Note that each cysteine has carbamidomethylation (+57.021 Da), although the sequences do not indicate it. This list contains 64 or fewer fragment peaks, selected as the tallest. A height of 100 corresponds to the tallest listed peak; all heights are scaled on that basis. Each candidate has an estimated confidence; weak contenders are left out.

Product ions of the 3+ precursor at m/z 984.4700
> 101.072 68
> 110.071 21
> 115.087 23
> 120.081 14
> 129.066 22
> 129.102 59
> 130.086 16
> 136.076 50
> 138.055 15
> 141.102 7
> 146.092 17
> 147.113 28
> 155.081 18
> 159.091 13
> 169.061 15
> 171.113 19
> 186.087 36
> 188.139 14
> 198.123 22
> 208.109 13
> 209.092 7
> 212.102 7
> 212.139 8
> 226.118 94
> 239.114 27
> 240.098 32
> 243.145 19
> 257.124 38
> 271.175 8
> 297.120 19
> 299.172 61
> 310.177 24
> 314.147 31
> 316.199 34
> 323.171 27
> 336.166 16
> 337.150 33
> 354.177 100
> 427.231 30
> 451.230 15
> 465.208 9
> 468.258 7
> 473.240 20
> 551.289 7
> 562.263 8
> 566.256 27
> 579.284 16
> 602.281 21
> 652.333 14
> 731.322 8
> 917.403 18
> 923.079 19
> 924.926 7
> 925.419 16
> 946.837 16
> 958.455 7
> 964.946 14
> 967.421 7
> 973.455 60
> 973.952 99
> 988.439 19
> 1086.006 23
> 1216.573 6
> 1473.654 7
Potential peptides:
  IGQQPQQPGAPPQQDYTKAWEEYYK as its M+1 isotope (0.75)
  IGQQPQQ[Deamidated]PGAPPQQDYTKAWEEYYK (0.05)
  anything else (0.20)
The extra dalton could be deamidation or an isotope peak.
Protein: Far upstream element-binding protein 2 (KHSRP, Q92945)
Protein positions: 629-653
Taxon: Homo sapiens
Measured neutral mass: 2950.388 Da (M+1 peak)
Ion assignments (first sequence):
101.072  Imm-Q
129.102  y1-H2O
130.086  y1-NH3
136.076  Imm-Y
147.113  y1
159.091  Imm-W
171.113  b2
226.118  internal PGA
271.175  a3
299.172  b3
310.177  y2
314.147  internal GQQ
323.171  internal PPQ
354.177  internal QQP
427.231  b4
451.230  internal PQQP
473.240  y3
566.256  internal PPQQD
602.281  y4
731.322  y5
917.403  y6
924.926  y14^2+
964.946  y15-NH3^2+
973.455  y15^2+
973.952  y15^2+ isotope
988.439  y7
1086.006  y18^2+

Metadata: The sample under study is from Homo sapiens. The sample: material: peripheral blood mononuclear cells; treatment: untreated control; extract: cytoplasmic proteins; method: LC-MS/MS, Q Exactive. Proteins were cut into peptides with trypsin. Ions fragmented via HCD.